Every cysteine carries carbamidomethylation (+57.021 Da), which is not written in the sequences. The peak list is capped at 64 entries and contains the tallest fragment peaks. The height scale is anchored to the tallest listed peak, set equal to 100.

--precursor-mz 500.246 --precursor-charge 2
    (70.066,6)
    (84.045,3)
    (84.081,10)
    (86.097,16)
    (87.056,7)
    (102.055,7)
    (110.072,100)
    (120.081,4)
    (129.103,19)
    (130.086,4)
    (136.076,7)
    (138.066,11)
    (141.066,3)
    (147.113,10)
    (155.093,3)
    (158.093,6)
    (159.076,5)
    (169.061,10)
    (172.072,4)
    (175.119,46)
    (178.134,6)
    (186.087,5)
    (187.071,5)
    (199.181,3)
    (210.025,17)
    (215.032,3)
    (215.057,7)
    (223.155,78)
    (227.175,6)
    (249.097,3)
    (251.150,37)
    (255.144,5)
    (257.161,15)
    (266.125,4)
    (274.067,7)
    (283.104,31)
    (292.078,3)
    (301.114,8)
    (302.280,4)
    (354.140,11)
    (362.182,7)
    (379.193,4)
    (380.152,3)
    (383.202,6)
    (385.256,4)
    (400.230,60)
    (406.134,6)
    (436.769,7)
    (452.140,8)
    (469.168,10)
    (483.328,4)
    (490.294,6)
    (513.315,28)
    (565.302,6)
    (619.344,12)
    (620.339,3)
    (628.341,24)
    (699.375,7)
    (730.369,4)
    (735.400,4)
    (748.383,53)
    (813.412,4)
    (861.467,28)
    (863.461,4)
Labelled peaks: Imm-P (70.066), Imm-E-H2O (84.045), Imm-L/I (86.097), Imm-N (87.056), a1 (102.055), y1-NH3 (158.093), a2 (159.076), b2-H2O (169.061), y1 (175.119), b2 (187.071), y4^2 (257.161), b3-H2O (283.104), b3 (301.114), b4-H2O (354.140), y3-NH3 (383.202), y3 (400.230), b5-H2O (469.168), y4 (513.315), y5 (628.341), y6 (699.375)
Proposed peptide: EGNADLPQR [0.99]
Modified residues: none; Formula: C40H66N14O16; Monoisotopic mass: 998.4781 Da; Share of listed intensity explained: 37%; Bonds covered: 6 of 8; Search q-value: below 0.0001; Species: Ectocarpus siliculosus; Precursor neutral mass: 998.477 Da; Order taken from the database: E1-G2, P7-Q8

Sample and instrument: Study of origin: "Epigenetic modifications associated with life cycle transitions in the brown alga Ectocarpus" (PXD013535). Taxonomy: Ectocarpus siliculosus. Sample details: strain: Ec32; material: histones from isolated nuclei; extract: acid-extracted histones, SDS-PAGE gel band, protease digest. The proteins had been digested by trypsin. The spectra come from Q Exactive HF-X, and fragmentation was by HCD.